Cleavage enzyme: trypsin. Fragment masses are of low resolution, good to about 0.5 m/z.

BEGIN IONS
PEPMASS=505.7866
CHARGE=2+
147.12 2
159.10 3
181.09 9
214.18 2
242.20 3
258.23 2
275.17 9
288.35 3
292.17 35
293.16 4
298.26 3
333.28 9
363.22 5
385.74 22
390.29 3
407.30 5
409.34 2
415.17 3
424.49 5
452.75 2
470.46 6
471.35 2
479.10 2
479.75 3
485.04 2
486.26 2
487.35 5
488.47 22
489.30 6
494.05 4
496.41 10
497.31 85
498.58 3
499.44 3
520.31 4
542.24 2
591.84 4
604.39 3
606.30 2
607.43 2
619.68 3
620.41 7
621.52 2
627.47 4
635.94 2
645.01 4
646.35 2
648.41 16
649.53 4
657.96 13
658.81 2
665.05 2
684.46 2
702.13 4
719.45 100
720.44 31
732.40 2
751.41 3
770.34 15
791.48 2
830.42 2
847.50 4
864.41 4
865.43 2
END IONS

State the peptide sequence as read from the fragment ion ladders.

Taking the precursor at m/z 505.7866 with its charge of 2+, we get a neutral mass of 1009.559 Da.

The y-ion series, read from the C-terminus, with a start of 19.018 (water plus a proton):
y1 147.12: +128.10 = K/Q
y3 407.30: +260.18 = a gap that may be E + M, or F + L/I, or L/I + M(+15.99), or P + Y (this step gives no order)
y4 520.31: +113.01 = L/I
y5 648.41: +128.10 = K/Q
y6 719.45: +71.04 = A
The last y ion falls 291.12 short of MH+, which corresponds to a gap that may be C(+57.02) + M, or K/Q + Y (this step gives no order)

The b ions, taken from the N-terminus, build up from a proton (1.007):
b2 292.17: +291.16 = a gap that may be C(+57.02) + M, or K/Q + Y (this step gives no order)
b3 363.22: +71.05 = A
b5 604.39: +241.17 = a gap that may be K/Q + L/I (this step gives no order)
b6 751.41: +147.02 = F
b7 864.41: +113.00 = L/I
Remainder from the last b ion to MH+ minus water: 128.15 = K/Q

What the steps support is <291.16>A(K/Q)LFL(K/Q); they leave the rest open. Read L as L or I.

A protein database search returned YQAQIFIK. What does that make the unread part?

The gap of 291.16 is YQ, calculated 291.122.
Calculated mass 1009.560 Da; observed 1009.559 Da.

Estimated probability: 0.99
What each peak is:
ion	m/z
y1	147.12
y3	407.30
y4	520.31
y5	648.41
y6	719.45
b2	292.17
b3	363.22
b5	604.39
b6	751.41
b7	864.41
y2-H2O	242.20
y3-NH3	390.29
b2-NH3	275.17
y5 iso1	649.53
y6 iso1	720.44
b7 iso1	865.43